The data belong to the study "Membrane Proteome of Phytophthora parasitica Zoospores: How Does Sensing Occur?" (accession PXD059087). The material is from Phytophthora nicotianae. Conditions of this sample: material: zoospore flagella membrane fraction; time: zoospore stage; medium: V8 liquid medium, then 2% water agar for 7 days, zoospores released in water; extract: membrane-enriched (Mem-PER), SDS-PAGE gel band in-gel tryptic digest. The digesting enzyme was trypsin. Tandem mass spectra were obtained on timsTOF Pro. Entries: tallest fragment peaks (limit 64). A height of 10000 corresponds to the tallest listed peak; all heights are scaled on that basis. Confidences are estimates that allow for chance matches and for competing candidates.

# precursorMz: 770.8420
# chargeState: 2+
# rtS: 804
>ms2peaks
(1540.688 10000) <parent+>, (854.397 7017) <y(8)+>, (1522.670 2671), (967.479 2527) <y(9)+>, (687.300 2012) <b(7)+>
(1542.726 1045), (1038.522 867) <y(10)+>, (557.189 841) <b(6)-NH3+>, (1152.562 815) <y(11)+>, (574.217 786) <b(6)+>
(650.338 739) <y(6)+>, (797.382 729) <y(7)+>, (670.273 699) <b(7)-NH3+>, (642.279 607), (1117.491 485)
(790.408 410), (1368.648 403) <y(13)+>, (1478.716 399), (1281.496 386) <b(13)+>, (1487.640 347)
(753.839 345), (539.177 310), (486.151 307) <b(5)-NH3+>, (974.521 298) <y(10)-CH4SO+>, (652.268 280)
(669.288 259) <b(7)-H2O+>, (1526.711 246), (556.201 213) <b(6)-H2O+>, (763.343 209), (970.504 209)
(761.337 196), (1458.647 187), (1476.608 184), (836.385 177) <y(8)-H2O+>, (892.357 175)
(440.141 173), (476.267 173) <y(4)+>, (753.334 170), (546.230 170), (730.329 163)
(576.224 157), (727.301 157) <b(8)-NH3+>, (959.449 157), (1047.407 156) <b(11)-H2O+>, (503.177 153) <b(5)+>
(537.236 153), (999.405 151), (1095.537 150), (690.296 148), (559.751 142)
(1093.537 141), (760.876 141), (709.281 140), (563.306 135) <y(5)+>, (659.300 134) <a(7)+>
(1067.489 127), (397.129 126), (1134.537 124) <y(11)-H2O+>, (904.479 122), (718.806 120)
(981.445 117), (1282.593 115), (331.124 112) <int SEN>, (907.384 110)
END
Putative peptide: GDSENAIGM(ox)SSSELK
Estimated confidence: confident, 99%
Mods: oxidation on M9; Theoretical neutral mass: 1539.6723 Da; Bonds covered: 10 of 14; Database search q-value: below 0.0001; Neutral mass: 1539.669 Da